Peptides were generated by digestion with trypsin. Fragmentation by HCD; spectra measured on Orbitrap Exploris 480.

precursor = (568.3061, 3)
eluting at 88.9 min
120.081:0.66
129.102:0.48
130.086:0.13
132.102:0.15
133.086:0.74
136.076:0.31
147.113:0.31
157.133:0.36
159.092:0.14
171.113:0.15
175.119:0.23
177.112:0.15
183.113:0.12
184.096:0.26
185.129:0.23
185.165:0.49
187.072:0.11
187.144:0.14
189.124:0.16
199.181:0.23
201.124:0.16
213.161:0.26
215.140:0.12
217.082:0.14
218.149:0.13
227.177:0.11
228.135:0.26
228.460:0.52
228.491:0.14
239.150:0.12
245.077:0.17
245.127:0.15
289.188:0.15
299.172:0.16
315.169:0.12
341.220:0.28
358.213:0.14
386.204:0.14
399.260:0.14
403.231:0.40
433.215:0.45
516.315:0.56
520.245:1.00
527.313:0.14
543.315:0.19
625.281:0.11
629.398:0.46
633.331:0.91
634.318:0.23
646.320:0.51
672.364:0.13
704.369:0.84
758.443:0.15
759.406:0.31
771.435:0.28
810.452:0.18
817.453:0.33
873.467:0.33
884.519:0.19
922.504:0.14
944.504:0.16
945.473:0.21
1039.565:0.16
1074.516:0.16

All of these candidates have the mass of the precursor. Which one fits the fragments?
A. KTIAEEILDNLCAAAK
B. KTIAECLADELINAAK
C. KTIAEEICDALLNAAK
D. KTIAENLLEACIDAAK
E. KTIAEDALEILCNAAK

B, i.e. KTIAECLADELINAAK.

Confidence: firm
Fragment ions:
147.113  y1+
218.149  y2+
289.188  y3+
403.231  y4+
516.315  y5+
629.398  y6+
758.443  y7+
873.467  y8+
944.504  y9+
543.315  b5+
646.320  b6+
759.406  b7+
945.473  b9+
1074.516  b10+
129.102  y1-H2O+
130.086  y1-NH3+
201.124  y2-NH3+
386.204  y4-NH3+
299.172  int(INA)
341.220  int(LIN)